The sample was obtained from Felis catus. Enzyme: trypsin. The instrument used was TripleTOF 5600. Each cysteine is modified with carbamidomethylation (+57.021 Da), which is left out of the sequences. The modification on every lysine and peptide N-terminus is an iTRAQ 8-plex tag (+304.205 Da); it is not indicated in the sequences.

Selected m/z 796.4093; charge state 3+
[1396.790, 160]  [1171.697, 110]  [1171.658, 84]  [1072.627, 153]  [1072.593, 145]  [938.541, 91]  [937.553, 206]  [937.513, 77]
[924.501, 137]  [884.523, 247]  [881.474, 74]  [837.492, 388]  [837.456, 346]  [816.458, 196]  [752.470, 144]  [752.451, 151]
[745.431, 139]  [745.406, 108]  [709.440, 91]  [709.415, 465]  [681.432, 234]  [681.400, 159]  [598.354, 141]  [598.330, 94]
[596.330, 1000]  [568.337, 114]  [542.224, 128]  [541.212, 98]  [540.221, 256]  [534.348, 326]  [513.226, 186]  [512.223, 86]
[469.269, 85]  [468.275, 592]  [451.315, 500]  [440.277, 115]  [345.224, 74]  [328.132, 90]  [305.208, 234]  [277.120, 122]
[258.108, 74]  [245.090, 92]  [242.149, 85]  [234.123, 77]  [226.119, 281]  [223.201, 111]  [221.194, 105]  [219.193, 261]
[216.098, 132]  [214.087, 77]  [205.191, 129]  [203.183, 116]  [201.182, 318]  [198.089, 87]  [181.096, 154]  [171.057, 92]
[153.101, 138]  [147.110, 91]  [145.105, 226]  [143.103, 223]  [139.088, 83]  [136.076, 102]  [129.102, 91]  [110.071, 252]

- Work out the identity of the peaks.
  451.315 y1, 598.354 y2, 745.431 y3, 816.458 y4, 468.275 b1, 596.330 b2, 709.415 b3, 837.492 b4, 924.501 b5, 440.277 a1, 568.337 a2, 681.432 a3, 136.076 imm(Y)

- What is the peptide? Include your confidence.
    YQLQSQENFEAFM(+15.99)K	near certain

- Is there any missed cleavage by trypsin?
  None were missed.

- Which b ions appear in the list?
  b1, b2, b3, b4 and b5.

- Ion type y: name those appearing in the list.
  y1, y2, y3 and y4.

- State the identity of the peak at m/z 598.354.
  Peak m/z 598.354 -> y2: the last 2 residues (MK), charge 1+.